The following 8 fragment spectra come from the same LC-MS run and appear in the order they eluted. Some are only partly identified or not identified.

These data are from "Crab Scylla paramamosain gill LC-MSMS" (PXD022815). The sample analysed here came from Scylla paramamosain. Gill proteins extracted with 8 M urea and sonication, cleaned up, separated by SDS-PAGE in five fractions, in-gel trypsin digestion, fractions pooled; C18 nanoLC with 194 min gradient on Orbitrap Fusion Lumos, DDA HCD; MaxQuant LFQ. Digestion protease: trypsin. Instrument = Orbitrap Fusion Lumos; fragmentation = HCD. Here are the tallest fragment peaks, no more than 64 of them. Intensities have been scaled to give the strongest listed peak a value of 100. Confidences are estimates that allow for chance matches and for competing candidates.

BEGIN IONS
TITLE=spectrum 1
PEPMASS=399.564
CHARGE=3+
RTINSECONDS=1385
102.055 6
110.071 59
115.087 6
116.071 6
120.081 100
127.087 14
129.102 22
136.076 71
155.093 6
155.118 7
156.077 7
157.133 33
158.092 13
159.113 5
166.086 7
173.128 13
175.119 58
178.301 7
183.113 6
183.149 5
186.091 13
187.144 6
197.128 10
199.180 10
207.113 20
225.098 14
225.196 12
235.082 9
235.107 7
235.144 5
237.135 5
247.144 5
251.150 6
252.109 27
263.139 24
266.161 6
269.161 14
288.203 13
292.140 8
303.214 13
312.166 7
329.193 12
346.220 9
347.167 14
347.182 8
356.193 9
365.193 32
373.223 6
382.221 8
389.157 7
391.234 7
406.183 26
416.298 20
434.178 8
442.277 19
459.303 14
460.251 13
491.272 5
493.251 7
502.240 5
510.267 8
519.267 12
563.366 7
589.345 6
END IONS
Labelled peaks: y(1) +R = 175.119, y(2) +K[+43.0058] = 346.220, y(3) +L = 459.303, b(3) +KYV = 391.234, y(1)-NH3 = 158.092, y(2)-NH3 = 329.193, y(3)-NH3 = 442.277, y(4)-NH3 = 589.345, b(3)-H2O = 373.223, imm(E) = 102.055, imm(F) = 120.081, imm(Y) = 136.076
Candidate sequences:
1. KYVEAFLK[+43.0058]R [probable]
PTMs: carbamylation on K8

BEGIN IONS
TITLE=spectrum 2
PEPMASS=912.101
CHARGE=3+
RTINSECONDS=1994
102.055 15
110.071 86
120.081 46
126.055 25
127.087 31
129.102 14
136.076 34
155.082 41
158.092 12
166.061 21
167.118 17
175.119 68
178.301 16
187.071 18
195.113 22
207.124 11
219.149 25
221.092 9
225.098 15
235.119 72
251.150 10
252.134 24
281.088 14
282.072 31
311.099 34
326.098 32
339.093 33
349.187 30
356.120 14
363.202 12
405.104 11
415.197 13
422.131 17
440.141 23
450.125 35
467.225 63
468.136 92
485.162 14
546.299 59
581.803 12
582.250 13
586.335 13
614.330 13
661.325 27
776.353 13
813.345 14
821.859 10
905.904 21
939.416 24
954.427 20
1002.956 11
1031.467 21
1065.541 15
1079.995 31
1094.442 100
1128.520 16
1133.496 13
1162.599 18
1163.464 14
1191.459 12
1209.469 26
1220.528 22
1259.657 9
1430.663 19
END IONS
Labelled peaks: y(1) +R = 175.119, y(6) = 546.299, y(7) +D = 661.325, y(8) +D = 776.353, y(9) +Y = 939.416, y(11) +GH = 1133.496, y(12) +S = 1220.528, y(14) +PL = 1430.663, b(2) +PH = 235.119, y(1)-NH3 = 158.092, a(2) = 207.124, imm(E) = 102.055, imm(H) = 110.071, imm(F) = 120.081, imm(Y) = 136.076
Candidate sequences:
1. PHLEQLSHTFNPLSGHYDDGGVSAR [probable]
PTMs: none

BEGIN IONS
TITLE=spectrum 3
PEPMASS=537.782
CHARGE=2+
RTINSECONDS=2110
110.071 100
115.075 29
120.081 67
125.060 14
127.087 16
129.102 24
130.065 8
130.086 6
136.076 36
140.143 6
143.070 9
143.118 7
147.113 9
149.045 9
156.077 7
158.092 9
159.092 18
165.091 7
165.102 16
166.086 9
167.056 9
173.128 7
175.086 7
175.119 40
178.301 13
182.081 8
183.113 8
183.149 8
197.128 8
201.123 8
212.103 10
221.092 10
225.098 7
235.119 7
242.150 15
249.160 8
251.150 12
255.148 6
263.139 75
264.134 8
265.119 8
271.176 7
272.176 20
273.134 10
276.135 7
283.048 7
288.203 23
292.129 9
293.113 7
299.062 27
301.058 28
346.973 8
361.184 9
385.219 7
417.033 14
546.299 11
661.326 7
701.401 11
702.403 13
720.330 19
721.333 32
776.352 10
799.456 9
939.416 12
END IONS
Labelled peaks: y(1) +R = 175.119, y(3) +EG = 361.184, y(6) +PFD = 720.330, b(3) +GAI = 242.150, y(1)-NH3 = 158.092, imm(F) = 120.081
Candidate sequences:
1. GAIIPFDEGR [uncertain]

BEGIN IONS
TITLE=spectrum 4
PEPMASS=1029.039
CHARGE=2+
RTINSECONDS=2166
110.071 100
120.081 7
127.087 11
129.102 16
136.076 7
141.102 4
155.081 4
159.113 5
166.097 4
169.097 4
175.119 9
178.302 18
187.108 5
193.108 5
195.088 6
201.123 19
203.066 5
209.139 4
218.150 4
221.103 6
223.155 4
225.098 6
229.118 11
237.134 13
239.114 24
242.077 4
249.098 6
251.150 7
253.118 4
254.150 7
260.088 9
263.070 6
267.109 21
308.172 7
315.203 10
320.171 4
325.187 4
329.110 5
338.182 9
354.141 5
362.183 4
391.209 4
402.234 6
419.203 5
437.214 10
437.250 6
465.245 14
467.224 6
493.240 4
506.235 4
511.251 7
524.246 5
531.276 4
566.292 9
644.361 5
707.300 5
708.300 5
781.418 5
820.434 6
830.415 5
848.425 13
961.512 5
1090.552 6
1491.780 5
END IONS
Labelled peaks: y(2) +AK = 218.150, y(3) +P = 315.203, y(4) +S = 402.234, y(5) +E = 531.276, y(6) +I = 644.361, y(7) +H = 781.418, y(15) = 1491.780, b(2) +DI = 229.118, b(4) +VH = 465.245, b(5) +T = 566.292, b(10) = 961.512, y(1)-H2O = 129.102, a(2) = 201.123, a(4) = 437.250, internal PGV = 254.150, internal VHT-H2O = 320.171, internal PGVA = 325.187, internal VHT = 338.182, internal SHIE = 467.224, internal PGVAAD = 511.251, imm(H) = 110.071
Candidate sequences:
1. DIVHTPGVAADLSHIESPAK [secure]
PTMs: none

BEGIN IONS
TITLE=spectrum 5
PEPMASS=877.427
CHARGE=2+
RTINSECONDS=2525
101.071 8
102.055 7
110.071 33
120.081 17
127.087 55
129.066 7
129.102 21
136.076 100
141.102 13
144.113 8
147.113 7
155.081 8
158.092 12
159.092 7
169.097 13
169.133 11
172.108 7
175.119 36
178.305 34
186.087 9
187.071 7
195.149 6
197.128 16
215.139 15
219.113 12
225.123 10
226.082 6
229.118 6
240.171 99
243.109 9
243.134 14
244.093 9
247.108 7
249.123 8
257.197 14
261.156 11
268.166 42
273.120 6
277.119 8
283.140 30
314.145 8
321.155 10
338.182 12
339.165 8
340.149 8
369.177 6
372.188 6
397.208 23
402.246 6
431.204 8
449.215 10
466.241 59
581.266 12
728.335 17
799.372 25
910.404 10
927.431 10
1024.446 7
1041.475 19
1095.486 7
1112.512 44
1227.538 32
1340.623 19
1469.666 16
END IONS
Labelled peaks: y(1) +R = 175.119, y(2) +Y = 338.182, y(3) +Q = 466.241, y(4) +D = 581.266, y(5) +F = 728.335, y(6) +A = 799.372, y(7) +Q = 927.431, y(8) +N = 1041.475, y(9) +A = 1112.512, y(10) +D = 1227.538, y(11) +L = 1340.623, y(12) +E = 1469.666, b(1) +[+43.0058]-K = 172.108, y(1)-NH3 = 158.092, y(2)-NH3 = 321.155, y(3)-NH3 = 449.215, y(7)-NH3 = 910.404, y(8)-NH3 = 1024.446, y(9)-NH3 = 1095.486, b(2)-NH3 = 268.166, b(3)-NH3 = 397.208, a(1) = 144.113, a(2) = 257.197, internal AN = 186.087, internal DA = 187.071, internal LE-CO = 215.139, internal AF = 219.113, internal LE-H2O = 225.123, internal LD = 229.118, internal NQ = 243.109, internal LE = 243.134, internal DQ = 244.093, internal ANQ = 314.145, imm(Q) = 101.071, imm(E) = 102.055, imm(F) = 120.081, imm(Y) = 136.076
Candidate sequences:
1. [+43.0058]-KLELDANQAFDQYR [probable]
PTMs: carbamylation on the N-terminus

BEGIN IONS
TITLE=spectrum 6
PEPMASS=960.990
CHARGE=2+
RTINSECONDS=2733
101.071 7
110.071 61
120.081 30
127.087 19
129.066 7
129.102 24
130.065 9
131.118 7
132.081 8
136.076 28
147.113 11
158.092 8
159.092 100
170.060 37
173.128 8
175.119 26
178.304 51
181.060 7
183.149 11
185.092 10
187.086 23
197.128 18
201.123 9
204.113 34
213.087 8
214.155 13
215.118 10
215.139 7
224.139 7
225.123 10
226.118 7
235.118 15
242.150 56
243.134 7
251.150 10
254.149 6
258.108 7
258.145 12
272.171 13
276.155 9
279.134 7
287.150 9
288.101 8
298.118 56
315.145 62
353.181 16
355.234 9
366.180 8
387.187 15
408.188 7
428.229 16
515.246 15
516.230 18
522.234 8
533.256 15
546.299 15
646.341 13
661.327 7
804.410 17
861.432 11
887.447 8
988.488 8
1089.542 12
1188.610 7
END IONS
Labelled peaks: y(1) +K = 147.113, y(2) +E = 276.155, y(4) +QE = 533.256, y(5) +I = 646.341, y(7) +GT = 804.410, b(2) +WQ = 315.145, b(3) +L = 428.229, y(1)-H2O = 129.102, y(2)-H2O = 258.145, y(3)-H2O = 387.187, y(4)-H2O = 515.246, y(4)-NH3 = 516.230, y(8)-CH4SO = 887.447, y(9)-CH4SO = 988.488, y(10)-CH4SO = 1089.542, y(11)-CH4SO = 1188.610, b(2)-NH3 = 298.118, a(2) = 287.150, internal LQI = 355.234, imm(Q) = 101.071, imm(W) = 159.092
Candidate sequences:
1. WQLQIVTTM[+15.9949]GTIQEEK [probable]
PTMs: oxidation on M9

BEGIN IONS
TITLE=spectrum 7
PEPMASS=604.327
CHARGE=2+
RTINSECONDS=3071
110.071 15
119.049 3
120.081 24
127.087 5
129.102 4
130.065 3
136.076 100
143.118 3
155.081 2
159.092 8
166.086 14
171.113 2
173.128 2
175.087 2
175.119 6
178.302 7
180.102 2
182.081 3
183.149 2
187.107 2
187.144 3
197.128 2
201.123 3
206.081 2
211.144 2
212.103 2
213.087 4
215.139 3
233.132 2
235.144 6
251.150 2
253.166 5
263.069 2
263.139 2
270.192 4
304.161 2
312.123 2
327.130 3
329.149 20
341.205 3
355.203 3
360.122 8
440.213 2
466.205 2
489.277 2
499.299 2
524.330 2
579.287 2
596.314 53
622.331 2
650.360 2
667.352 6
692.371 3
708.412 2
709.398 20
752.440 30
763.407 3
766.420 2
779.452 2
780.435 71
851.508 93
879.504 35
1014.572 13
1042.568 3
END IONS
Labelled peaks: y(1) +F = 166.086, y(2) +Y = 329.149, b(2) +LR = 270.192, b(6) = 596.314, b(7) +L = 709.398, b(7)²⁺ = 355.203, b(8) +A = 780.435, b(9) +V = 879.504, b(10) +Y = 1042.568, b(2)-NH3 = 253.166, b(6)-NH3 = 579.287, b(7)-NH3 = 692.371, b(8)-NH3 = 763.407, a(8) = 752.440, a(9) = 851.508, a(10) = 1014.572, internal GP-CO = 127.087, internal AV-CO = 143.118, internal GP = 155.081, internal AV = 171.113, internal GPG = 212.103, internal VY-CO = 235.144, internal VY = 263.139, internal GPGD = 327.130, imm(F) = 120.081, imm(Y) = 136.076
Candidate sequences:
1. LRGPGDLAVYF [secure]
PTMs: none

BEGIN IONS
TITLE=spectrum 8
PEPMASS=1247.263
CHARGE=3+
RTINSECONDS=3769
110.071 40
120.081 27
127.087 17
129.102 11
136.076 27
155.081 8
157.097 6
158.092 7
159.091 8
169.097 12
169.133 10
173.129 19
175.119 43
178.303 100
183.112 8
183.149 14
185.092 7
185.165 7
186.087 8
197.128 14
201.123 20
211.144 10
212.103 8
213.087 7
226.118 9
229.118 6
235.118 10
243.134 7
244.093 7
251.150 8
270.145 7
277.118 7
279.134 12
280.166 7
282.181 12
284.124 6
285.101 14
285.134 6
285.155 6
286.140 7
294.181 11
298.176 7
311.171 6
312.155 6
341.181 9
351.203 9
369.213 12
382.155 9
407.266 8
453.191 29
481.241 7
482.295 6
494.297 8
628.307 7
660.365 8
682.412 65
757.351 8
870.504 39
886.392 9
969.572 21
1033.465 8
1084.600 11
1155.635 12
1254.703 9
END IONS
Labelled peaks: y(1) +R = 175.119, b(2) +LE = 243.134, b(4) +TH = 481.241, b(5) +F = 628.307, b(6) +E = 757.351, b(7) +E = 886.392, b(8) +F = 1033.465, y(1)-NH3 = 158.092, internal PIS-H2O = 280.166, internal VN[+0.9840]A = 286.140, internal PIS = 298.176, internal DVP = 312.155, internal PISA = 369.213, imm(H) = 110.071, imm(F) = 120.081, imm(Y) = 136.076
Candidate sequences:
1. LETHFEEFEYSLVN[+0.9840]AVDDTTEVADVPISAKVDR [uncertain]